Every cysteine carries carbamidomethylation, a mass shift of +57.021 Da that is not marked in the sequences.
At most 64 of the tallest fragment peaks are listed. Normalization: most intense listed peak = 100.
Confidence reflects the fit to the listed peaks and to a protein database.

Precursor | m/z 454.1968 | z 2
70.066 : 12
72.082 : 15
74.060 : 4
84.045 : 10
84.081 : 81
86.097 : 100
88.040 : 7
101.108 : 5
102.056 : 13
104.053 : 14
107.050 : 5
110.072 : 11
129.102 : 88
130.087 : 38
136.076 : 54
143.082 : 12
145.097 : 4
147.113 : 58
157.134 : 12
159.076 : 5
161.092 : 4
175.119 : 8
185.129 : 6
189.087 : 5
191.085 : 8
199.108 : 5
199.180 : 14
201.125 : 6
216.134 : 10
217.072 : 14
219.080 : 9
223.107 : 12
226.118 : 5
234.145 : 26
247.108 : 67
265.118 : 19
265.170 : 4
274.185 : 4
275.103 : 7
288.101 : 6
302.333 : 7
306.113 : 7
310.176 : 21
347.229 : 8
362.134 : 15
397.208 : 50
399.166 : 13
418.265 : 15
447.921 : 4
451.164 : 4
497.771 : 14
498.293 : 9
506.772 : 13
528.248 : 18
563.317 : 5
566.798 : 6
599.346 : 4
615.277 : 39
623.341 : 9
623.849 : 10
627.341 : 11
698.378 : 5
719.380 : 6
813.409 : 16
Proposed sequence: EYSMSYK
Reliability: 0.99
Other candidates: none close
PTMs: none; Monoisotopic mass: 906.3793 Da; Precursor mass error: -0.3 ppm; Intensity explained: 49%; Cleavages seen: 5 of 6; Source protein: SSU ribosomal protein S15 (QR46_3377, A0A132NSG6); Order not shown by the fragments: E1-Y2
Fragment assignments:
70.066 : 12 (n/a)
72.082 : 15 (n/a)
74.060 : 4 (n/a)
84.045 : 10 (Imm-E-H2O)
84.081 : 81 (Imm-K-NH3)
86.097 : 100 (n/a)
88.040 : 7 (n/a)
101.108 : 5 (Imm-K)
102.056 : 13 (a1)
104.053 : 14 (Imm-M)
107.050 : 5 (n/a)
110.072 : 11 (n/a)
129.102 : 88 (y1-H2O)
130.087 : 38 (y1-NH3)
136.076 : 54 (Imm-Y)
143.082 : 12 (n/a)
145.097 : 4 (n/a)
147.113 : 58 (y1)
157.134 : 12 (n/a)
159.076 : 5 (n/a)
161.092 : 4 (n/a)
175.119 : 8 (n/a)
185.129 : 6 (n/a)
189.087 : 5 (n/a)
191.085 : 8 (n/a)
199.108 : 5 (n/a)
199.180 : 14 (n/a)
201.125 : 6 (n/a)
216.134 : 10 (n/a)
217.072 : 14 (n/a)
219.080 : 9 (n/a)
223.107 : 12 (n/a)
226.118 : 5 (n/a)
234.145 : 26 (n/a)
247.108 : 67 (n/a)
265.118 : 19 (a2)
265.170 : 4 (n/a)
274.185 : 4 (n/a)
275.103 : 7 (b2-H2O)
288.101 : 6 (SMS-H2O internal)
302.333 : 7 (n/a)
306.113 : 7 (SMS internal)
310.176 : 21 (y2)
347.229 : 8 (n/a)
362.134 : 15 (b3-H2O)
397.208 : 50 (y3)
399.166 : 13 (n/a)
418.265 : 15 (n/a)
447.921 : 4 (n/a)
451.164 : 4 (n/a)
497.771 : 14 (n/a)
498.293 : 9 (n/a)
506.772 : 13 (n/a)
528.248 : 18 (y4)
563.317 : 5 (n/a)
566.798 : 6 (n/a)
599.346 : 4 (n/a)
615.277 : 39 (y5)
623.341 : 9 (n/a)
623.849 : 10 (n/a)
627.341 : 11 (n/a)
698.378 : 5 (n/a)
719.380 : 6 (n/a)
813.409 : 16 (n/a)
Probable second peptide in the scan: LIRDEADKALSK (3+), giving y2 234.145, y3 347.229, y4 418.265, b5 627.341, b6 698.378, b7 813.409

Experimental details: The sample comes from Giardia duodenalis assemblage B. Recorded for this sample: strain: WBC6; material: trophozoites; genotype: wild type (untransfected); medium: modified TYI-S-33. Proteolysis was carried out with trypsin. MS/MS on Q Exactive HF, fragmentation by HCD.